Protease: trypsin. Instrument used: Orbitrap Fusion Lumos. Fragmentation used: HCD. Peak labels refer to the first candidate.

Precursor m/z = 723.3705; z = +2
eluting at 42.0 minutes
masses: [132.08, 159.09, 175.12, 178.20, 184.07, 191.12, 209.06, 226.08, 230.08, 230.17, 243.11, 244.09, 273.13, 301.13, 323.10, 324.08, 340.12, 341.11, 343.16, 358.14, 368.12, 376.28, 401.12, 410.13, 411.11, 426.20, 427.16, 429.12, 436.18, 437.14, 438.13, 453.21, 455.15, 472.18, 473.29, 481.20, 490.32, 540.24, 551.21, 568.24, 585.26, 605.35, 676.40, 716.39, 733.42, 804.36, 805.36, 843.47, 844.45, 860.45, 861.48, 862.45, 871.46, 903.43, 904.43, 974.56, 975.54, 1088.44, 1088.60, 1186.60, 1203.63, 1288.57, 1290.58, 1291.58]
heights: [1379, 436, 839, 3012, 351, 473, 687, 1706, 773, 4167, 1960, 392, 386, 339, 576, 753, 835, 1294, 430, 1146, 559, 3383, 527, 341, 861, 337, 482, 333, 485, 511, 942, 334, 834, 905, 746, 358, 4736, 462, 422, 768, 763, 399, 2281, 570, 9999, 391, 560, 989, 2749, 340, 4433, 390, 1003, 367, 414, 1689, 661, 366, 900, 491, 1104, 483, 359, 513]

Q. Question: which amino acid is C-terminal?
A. Lysine, symbol K.

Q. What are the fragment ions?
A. 376.28 [y1 +K[TMT6plex]]; 490.32 [y2 +N]; 676.40 [y3 +W]; 733.42 [y4 +G]; 861.48 [y5 +Q]; 974.56 [y6 +L]; 1088.60 [y7 +N]; 1203.63 [y8 +D]; 243.11 [b2 +NQ]; 358.14 [b3 +D]; 472.18 [b4 +N]; 585.26 [b5 +L]; 473.29 [y2-NH3]; 716.39 [y4-NH3]; 844.45 [y5-NH3]; 1186.60 [y8-NH3]; 226.08 [b2-NH3]; 340.12 [b3-H2O]; 341.11 [b3-NH3]; 455.15 [b4-NH3]; 568.24 [b5-NH3]; 230.08 [DN internal]; 244.09 [QD internal]; 273.13 [WN-CO internal]; 301.13 [WN internal]; 343.16 [DNL internal]; 159.09 [immonium W]; 230.17 [intact tag]

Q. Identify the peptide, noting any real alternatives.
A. NQDNLQGWNK[TMT6plex]
Confidence: 99%

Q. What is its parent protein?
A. UMP-CMP kinase (Cmpk1, Q9DBP5), residues 97 to 106.

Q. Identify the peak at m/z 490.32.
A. m/z 490.32 is labelled y2, which refers to the last 2 residues (NK), charge 1+.

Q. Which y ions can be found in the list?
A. y1, y2, y3, y4, y5, y6, y7 and y8.